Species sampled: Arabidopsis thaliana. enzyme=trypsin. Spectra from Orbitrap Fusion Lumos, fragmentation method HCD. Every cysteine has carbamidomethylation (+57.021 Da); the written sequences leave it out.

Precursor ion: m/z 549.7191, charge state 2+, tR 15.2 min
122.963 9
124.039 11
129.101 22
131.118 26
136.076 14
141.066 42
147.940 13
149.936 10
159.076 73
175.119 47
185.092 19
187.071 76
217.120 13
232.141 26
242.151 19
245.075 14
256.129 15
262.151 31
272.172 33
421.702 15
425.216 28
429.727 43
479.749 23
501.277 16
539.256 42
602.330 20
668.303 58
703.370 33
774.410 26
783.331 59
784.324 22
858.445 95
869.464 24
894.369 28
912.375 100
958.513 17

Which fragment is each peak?
ion	m/z
imm Y	136.076
a2+	159.076
y1+	175.119
b2+	187.071
int(ED)	245.075
y2+	262.151
y3+	425.216
y4+	539.256
y5+	668.303
y6+	783.331
y7-H2O+	894.369
y7+	912.375

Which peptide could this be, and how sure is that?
{"GEEDENYSR": 0.99}

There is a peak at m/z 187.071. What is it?
m/z 187.071: b2+, the first 2 residues (GE), charge 1+.

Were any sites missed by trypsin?
No.

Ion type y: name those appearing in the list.
y1, y2, y3, y4, y5, y6 and y7.